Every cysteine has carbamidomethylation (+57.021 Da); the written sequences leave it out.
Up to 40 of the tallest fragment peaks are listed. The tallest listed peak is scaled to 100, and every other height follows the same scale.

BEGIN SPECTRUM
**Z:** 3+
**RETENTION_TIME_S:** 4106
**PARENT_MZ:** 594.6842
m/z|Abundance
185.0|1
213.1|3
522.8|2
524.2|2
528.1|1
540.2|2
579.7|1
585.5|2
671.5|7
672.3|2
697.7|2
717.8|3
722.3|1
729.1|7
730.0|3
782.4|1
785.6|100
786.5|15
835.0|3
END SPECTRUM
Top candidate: LVLDPYLLKYFNKR, highly likely, 90%
Mods: none | Intensity explained: 77% | Backbone bonds with an ion: 4 of 13 | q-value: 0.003 | From protein: Small ribosomal subunit protein uS17m (MRPS17, Q9Y2R5) | Measured neutral mass: 1781.031 Da
Peak assignments: 671.5 y10^2+ | 729.1 y11^2+ +D | 785.6 y12^2+ +L | 835.0 y13^2+ +V | 213.1 b2 +LV

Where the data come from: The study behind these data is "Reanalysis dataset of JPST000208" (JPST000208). The material is from Homo sapiens. The sample: material: cultured cells; health: colorectal cancer; mixed cell lines: SW480 (non-metastatic) and SW620 (metastatic). Digestion enzyme: trypsin. Analysis was carried out on LTQ Orbitrap Velos. Fragment masses are of low resolution, good to about 0.5 m/z.